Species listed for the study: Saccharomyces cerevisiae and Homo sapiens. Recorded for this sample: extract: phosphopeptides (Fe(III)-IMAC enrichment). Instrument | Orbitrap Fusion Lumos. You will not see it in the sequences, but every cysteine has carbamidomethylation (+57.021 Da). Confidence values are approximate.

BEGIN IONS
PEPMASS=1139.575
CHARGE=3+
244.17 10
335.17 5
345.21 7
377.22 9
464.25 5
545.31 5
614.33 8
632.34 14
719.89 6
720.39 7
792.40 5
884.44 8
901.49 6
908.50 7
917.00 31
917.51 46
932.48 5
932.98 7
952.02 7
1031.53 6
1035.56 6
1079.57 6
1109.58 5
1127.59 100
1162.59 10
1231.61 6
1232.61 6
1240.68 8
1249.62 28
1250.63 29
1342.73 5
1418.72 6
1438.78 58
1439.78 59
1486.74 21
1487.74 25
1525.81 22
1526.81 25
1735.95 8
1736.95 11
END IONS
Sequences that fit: no confident match